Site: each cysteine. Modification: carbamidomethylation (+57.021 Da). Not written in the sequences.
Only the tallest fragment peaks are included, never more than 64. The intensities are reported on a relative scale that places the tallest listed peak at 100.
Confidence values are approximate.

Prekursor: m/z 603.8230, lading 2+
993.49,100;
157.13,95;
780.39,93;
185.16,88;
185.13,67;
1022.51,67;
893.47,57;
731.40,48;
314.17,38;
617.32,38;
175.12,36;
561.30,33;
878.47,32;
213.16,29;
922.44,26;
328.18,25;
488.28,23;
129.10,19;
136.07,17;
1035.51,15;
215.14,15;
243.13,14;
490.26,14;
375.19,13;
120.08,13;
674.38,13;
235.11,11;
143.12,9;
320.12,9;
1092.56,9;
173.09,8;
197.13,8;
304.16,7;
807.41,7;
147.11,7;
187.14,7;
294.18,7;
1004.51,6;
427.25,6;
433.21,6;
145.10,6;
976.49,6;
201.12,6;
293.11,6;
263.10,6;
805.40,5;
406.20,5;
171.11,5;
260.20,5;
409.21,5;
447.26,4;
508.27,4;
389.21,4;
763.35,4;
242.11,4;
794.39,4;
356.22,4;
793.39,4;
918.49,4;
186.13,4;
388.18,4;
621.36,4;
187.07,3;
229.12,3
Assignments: 157.13: a2, 780.39: y6, 185.13: b2, 1022.51: y8, 893.47: y7, 314.17: b3, 617.32: y5, 175.12: y1, 488.28: y4, 136.07: imm Y, 215.14: internal LE-CO, 243.13: internal LE, 375.19: y3, 304.16: y2, 427.25: b4, 293.11: internal YE, 406.20: internal ELY, 763.35: y6-NH3, 356.22: internal LEL, 388.18: internal ELY-H2O
Likeliest peptide: ALELYELAER 99%
Modified residues: none | Molecular formula: C54H87N13O18 | Share of listed intensity explained: 49% | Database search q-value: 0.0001 | Source protein: RNA polymerase II-associated protein 3 (rpap-3, Q18405) | Residues: 87-96 | Residues whose order the peaks leave open: A1-L2

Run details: Organism: Caenorhabditis elegans. Conditions of this sample: material: embryos; treatment: heat stress (26 °C); extract: GFP-Trap immunoprecipitation. Digestion protease: trypsin. Data were collected with HCD fragmentation on Orbitrap Exploris 480.